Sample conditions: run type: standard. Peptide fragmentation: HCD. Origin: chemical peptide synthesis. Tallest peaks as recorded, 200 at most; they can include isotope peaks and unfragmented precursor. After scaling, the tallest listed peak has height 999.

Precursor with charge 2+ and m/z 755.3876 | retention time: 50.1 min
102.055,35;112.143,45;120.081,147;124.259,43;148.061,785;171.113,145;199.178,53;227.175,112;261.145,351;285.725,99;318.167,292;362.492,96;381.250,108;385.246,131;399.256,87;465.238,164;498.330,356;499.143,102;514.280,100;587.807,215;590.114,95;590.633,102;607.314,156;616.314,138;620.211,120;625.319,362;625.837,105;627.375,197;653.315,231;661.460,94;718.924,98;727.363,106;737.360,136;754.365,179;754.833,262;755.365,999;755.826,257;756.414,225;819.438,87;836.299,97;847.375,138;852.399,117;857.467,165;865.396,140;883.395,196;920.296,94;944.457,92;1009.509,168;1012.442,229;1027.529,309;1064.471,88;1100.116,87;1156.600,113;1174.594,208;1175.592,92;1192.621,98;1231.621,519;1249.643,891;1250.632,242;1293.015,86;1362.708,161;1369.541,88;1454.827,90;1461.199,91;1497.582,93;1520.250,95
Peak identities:
y1 +E: 148.061
y2 +L: 261.145
y3 +G: 318.167
y4 +F: 465.238
y6 +ST: 653.315
y8 +ET: 883.395
y9 +E: 1012.442
b2 +LL: 227.175
b4 +TA: 399.256
b5 +V: 498.330
b6 +E: 627.375
b8 +ET: 857.467
b11 +STF: 1192.621
b12 +G: 1249.643
b13 +L: 1362.708
y8-H2O: 865.396
b4-H2O: 381.250
b10-H2O: 1027.529
b11-H2O: 1174.594
b12-H2O: 1231.621
a2: 199.178
int(AV): 171.113
int(LTAV): 385.246
imm(E): 102.055
imm(F): 120.081
b11-H2O 13C: 1175.592
Proposed sequence: LLTAVEETSTFGLE (confidence 0.99)
Modified residues: none; Molecular formula: C67H108N14O25; Monoisotopic mass: 1508.7610 Da; Matched intensity: 51%; Neutral mass: 1508.761 Da; Order not shown by the fragments: T3-A4, E7-T8, S9-T10